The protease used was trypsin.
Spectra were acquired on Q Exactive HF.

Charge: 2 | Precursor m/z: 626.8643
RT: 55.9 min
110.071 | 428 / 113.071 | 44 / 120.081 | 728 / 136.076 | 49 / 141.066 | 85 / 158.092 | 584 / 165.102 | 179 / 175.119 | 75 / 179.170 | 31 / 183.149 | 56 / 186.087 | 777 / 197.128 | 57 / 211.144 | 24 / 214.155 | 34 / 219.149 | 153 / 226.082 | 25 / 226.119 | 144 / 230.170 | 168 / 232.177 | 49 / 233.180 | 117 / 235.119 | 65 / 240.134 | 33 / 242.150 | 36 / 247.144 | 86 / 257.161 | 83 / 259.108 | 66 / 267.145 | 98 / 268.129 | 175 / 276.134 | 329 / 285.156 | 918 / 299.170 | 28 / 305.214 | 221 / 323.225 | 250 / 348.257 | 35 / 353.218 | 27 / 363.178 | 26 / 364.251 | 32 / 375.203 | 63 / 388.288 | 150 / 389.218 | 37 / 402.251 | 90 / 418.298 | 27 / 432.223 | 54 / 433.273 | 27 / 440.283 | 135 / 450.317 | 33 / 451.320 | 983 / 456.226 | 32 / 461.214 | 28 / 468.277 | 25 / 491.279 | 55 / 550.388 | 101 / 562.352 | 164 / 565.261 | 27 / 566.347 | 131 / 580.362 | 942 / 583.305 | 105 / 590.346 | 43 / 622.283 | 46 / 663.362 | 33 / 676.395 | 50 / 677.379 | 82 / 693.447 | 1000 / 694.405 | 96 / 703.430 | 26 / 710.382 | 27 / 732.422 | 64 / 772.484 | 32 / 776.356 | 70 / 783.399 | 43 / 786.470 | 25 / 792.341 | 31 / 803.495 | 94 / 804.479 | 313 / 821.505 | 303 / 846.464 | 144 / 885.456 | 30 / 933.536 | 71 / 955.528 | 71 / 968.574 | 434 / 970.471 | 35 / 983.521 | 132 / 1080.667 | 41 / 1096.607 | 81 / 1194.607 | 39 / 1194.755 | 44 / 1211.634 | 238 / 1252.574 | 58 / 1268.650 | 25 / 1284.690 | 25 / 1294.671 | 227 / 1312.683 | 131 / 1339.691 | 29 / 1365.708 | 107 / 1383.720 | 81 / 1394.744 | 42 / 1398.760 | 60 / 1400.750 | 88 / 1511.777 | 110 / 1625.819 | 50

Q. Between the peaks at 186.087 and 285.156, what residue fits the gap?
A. The observed gap, 99.069, agrees with the residue mass of valine (V), 99.068.

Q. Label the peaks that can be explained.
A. 451.320 [y1], 580.362 [y2], 693.447 [y3], 821.505 [y4], 968.574 [y5], 186.087 [b2], 285.156 [b3], 432.223 [b4], 562.352 [y2-H2O], 803.495 [y4-H2O], 804.479 [y4-NH3], 402.251 [y4-H2O(2+)], 267.145 [b3-H2O], 268.129 [b3-NH3], 158.092 [a2], 257.161 [a3], 214.155 [internal-QL-CO], 219.149 [internal-VF-CO], 242.150 [internal-QL], 247.144 [internal-VF], 276.134 [internal-FQ], 375.203 [internal-VFQ], 389.218 [internal-FQL], 120.081 [F immonium], 305.214 [tag ion]

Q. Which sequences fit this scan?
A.
  NAVFQLEK[+304.2071], confident, 99%

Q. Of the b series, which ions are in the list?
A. b2, b3 and b4.

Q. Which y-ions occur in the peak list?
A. y1, y2, y3, y4 and y5.

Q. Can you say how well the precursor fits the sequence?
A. m/z (calc) = 626.8647; error = -0.6 ppm.